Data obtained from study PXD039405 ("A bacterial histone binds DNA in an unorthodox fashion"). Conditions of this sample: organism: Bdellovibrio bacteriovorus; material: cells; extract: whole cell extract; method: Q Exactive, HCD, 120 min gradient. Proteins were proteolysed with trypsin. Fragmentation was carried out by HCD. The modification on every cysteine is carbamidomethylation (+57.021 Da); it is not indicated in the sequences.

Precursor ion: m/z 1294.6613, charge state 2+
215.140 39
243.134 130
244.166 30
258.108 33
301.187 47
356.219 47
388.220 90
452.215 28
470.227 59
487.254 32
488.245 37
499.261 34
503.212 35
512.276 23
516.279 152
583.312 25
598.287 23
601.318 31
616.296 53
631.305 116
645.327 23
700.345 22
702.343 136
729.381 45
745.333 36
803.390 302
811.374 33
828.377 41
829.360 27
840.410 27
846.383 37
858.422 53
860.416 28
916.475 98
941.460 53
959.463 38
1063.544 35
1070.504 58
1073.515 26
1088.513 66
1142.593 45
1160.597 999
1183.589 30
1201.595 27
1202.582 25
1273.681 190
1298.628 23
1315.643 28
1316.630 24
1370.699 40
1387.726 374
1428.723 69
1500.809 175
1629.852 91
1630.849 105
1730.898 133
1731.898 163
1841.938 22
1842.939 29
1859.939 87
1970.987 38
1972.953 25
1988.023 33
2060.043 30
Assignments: 244.166 (y2) | 301.187 (y3) | 388.220 (y4) | 516.279 (y5) | 631.305 (y6) | 702.343 (y7) | 803.390 (y8) | 916.475 (y9) | 1063.544 (y10) | 1160.597 (y11) | 1273.681 (y12) | 1387.726 (y13) | 1500.809 (y14) | 1629.852 (y15) | 1730.898 (y16) | 1859.939 (y17) | 243.134 (b2) | 356.219 (b3) | 601.318 (b6) | 729.381 (b7) | 858.422 (b8) | 959.463 (b9) | 1088.513 (b10) | 1201.595 (b11) | 1315.643 (b12) | 1428.723 (b13) | 1142.593 (y11-H2O) | 1370.699 (y13-NH3) | 1841.938 (y17-H2O) | 1970.987 (y18-NH3) | 512.276 (b5-H2O) | 583.312 (b6-H2O) | 840.410 (b8-H2O) | 941.460 (b9-H2O) | 1070.504 (b10-H2O) | 1183.589 (b11-H2O) | 215.140 (a2) | 258.108 (internal-QE) | 645.327 (internal-PFITAD) | 1630.849 (y15 isotope) | 1731.898 (y16 isotope) | 1842.939 (y17-H2O isotope)
Peptide candidates:
  IELSSAQETEINLPFITADQSGPK - near certain
Intensity explained: 86%; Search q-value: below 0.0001; Source protein: Chaperone protein DnaK (dnaK, Q6MNF8); Organism: Bdellovibrio bacteriovorus; Observed mass: 2587.308 Da; Residues the ladder does not order: I1-E2, S4-A6, P23-K24